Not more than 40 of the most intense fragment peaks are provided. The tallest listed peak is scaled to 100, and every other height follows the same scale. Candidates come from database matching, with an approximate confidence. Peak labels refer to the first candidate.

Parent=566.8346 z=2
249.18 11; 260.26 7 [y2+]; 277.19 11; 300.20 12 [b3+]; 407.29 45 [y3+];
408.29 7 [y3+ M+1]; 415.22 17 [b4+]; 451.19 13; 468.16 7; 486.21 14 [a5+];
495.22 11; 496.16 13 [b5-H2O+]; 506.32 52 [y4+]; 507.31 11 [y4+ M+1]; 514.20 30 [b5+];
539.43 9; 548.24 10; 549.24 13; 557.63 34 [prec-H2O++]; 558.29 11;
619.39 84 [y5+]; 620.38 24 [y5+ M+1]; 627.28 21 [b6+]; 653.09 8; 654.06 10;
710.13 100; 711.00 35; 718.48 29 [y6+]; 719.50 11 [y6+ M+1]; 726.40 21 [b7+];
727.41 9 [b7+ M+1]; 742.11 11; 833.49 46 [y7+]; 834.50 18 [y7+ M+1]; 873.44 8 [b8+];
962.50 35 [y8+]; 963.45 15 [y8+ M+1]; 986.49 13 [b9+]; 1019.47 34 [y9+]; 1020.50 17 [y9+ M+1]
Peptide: LGEDVIVFLK
Match confidence: 99%
Mods: none
Molecular formula: C54H89N11O15
Mass error: +0.6 ppm
Cleavages seen: 9 of 9
Measured neutral mass: 1131.655 Da

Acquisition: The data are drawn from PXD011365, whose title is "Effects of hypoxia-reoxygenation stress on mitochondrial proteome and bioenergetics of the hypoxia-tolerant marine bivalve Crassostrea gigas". The sample was obtained from Magallana gigas. Sample details: material: gill mitochondria; extract: phosphoprotein-enriched mitochondrial proteins. The protease used was trypsin. Fragments were measured at unit resolution, so match them within 0.5 m/z.